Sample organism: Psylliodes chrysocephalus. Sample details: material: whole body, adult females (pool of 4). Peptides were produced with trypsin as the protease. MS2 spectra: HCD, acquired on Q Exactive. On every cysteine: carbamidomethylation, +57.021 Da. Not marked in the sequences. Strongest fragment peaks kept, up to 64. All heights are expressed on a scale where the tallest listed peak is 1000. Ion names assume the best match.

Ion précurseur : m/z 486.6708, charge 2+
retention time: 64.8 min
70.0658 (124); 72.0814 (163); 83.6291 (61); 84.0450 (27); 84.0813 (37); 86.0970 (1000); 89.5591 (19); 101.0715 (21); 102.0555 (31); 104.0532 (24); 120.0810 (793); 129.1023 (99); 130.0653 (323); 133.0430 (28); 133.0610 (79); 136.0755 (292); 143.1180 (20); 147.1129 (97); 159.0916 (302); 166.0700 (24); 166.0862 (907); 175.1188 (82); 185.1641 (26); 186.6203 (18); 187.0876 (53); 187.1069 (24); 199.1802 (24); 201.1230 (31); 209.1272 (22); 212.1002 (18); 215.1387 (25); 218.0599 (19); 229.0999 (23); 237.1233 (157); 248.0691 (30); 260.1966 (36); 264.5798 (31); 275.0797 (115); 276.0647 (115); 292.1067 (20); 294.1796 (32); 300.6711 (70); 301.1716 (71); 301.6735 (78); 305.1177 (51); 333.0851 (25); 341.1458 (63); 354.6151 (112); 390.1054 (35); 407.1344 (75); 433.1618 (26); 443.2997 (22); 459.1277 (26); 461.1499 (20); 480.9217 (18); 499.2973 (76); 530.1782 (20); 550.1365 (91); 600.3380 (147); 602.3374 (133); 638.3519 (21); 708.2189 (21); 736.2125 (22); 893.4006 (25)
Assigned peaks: 166.0862 y1 +F, 237.1233 y2 +A, 276.0647 b2 +DC, 333.0851 b3 +G, 390.1054 b4 +G, 550.1365 b5 +C, 736.2125 b6 +W, 248.0691 a2, 708.2189 a6, 275.0797 internal-CGG, 120.0810 Imm-F, 133.0430 Imm-C(cam), 159.0916 Imm-W
Call: DCGGCWAF
Confidence: 0.98
Monoisotopic mass: 971.3266 Da
Error: +0.5 ppm
Backbone bonds with an ion: 6 of 7
Source protein: Uncharacterized protein (PSYICH_LOCUS13381, A0A9P0GET6)
Protein positions: 133-140
Protein's organism: Psylliodes chrysocephalus
Precursor neutral mass: 971.327 Da
Termini: one end was not made by the enzyme
Residues the ladder does not order: D1-C2